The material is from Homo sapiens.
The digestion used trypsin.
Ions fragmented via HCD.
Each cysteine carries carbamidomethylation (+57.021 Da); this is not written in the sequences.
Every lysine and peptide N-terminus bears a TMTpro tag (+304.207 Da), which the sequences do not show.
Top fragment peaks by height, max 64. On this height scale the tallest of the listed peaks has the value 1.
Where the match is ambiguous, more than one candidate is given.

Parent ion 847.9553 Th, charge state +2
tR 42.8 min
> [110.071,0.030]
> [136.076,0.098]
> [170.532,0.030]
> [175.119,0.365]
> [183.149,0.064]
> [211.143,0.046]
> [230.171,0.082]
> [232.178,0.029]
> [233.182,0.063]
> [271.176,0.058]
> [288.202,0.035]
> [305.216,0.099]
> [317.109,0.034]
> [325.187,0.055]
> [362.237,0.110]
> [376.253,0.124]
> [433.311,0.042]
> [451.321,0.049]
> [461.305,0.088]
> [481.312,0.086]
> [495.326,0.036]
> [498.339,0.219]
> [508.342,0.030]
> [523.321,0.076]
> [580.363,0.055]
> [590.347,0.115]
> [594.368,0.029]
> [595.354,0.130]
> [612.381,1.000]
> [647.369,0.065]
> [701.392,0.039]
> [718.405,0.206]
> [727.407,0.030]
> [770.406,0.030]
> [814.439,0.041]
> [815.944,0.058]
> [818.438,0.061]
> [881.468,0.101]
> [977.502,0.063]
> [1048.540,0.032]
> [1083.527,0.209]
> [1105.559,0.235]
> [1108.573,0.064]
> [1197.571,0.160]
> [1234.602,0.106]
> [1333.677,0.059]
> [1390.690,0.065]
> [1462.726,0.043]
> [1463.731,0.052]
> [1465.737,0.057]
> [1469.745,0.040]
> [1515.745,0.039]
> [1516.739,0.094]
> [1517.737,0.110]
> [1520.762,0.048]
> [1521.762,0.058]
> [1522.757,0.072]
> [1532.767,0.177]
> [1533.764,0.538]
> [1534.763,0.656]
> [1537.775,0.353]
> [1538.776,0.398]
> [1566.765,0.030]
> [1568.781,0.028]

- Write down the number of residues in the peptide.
  Its length is 13 residues.

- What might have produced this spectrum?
  1. GVEGAYSDNPIIR	99%

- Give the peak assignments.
  136.076 -> imm Y | 175.119 -> y1+ | 183.149 -> internal PI-CO | 211.143 -> internal PI | 271.176 -> y2-NH3+ | 288.202 -> y2+ | 305.216 -> whole tag | 317.109 -> internal SDN | 325.187 -> internal NPI | 362.237 -> b1+ | 433.311 -> a2+ | 461.305 -> b2+ | 481.312 -> y4-NH3+ | 498.339 -> y4+ | 590.347 -> b3+ | 595.354 -> y5-NH3+ | 612.381 -> y5+ | 647.369 -> b4+ | 718.405 -> b5+ | 727.407 -> y6+ | 814.439 -> y7+ | 881.468 -> b6+ | 977.502 -> y8+ | 1048.540 -> y9+ | 1083.527 -> b8+ | 1105.559 -> y10+ | 1197.571 -> b9+ | 1234.602 -> y11+ | 1333.677 -> y12+ | 1390.690 -> b11-NH3+